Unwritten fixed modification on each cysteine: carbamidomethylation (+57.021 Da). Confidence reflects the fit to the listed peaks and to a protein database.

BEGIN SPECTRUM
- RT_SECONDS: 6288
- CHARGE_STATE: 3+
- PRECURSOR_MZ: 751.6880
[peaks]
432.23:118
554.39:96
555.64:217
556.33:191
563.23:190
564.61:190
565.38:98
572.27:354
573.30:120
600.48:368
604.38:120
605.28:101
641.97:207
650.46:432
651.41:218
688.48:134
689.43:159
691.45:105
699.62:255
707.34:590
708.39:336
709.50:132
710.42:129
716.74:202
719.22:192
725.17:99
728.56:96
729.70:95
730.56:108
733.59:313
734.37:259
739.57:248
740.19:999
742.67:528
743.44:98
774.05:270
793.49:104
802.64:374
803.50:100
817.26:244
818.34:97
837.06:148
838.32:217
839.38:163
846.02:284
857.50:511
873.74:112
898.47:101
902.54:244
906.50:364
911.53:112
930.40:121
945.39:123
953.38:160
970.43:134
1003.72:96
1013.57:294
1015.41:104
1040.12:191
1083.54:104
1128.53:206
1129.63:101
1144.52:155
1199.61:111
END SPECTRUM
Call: IPSAVGYQ(+0.98)PTLATDMGSMQER, 90%
PTMs: deamidation on Q8
Molecular formula: C95H153N25O34S2
Error: -1.4 ppm
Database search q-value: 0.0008
Measured neutral mass: 2252.042 Da
Fragment ions: y3 432.23, y5 650.46, y6 707.34, y7 838.32, y8 953.38, b7 688.48, b8 817.26, b10 1015.41, b11 1128.53, b12 1199.61, b12 2+ 600.48, b15 2+ 774.05, b16 2+ 802.64, b17 2+ 846.02, b18 2+ 911.53, b20 2+ 1040.12, y4 or y10 2+ 563.23, y5 iso1 651.41, b8 iso1 818.34, b11 iso1 1129.63

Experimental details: Sample species: Magallana gigas. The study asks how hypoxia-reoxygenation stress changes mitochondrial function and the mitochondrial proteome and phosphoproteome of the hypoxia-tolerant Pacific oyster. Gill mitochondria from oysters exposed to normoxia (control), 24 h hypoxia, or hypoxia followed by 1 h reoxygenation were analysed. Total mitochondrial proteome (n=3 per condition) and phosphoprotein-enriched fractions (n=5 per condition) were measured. Experimental condition: material: gill mitochondria; extract: phosphoprotein-enriched mitochondrial proteins. Protease for the digest: trypsin. The spectra were recorded with CID fragmentation. MS2 resolution: low (0.5 m/z tolerance).